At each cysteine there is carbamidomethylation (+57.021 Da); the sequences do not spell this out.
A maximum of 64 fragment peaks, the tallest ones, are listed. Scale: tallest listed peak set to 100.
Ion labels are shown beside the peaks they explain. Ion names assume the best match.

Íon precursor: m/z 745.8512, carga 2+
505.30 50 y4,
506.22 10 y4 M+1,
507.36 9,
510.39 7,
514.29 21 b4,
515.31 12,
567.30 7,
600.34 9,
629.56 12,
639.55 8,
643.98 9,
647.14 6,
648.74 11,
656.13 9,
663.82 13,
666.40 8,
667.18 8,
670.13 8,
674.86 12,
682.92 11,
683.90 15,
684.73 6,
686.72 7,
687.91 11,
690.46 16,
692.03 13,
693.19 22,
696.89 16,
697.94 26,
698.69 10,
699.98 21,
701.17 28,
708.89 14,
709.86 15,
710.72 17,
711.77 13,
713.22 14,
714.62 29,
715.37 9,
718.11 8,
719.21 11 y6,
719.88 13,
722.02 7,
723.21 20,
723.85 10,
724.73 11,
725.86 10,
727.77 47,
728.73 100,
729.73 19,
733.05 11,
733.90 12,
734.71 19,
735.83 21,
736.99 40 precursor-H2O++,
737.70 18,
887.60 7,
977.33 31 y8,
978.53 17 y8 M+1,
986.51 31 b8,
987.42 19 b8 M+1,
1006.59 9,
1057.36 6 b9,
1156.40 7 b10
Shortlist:
1. RLEDEEVDAVCR: 0.90
PTMs: only the fixed ones
Monoisotopic mass: 1489.6831 Da
Protein match: Biotin synthase (bioB, A0AAC9QXD2)
Residues: 114-125
Species: Eubacterium limosum
Observed mass: 1489.688 Da
Order not shown by the fragments: R1-D4, V7-D8, C11-R12

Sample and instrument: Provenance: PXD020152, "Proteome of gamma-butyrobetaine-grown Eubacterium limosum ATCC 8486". The specimen is from Eubacterium limosum. The sample: strain: ATCC 8486; genome: CP019962.1; material: cells; treatment: gamma-butyrobetaine as growth substrate; dose: 50 mM; medium: defined anaerobic low salt medium. The digesting enzyme was trypsin. Measured on Orbitrap Fusion. Low-resolution MS/MS; allow 0.5 m/z on fragment masses.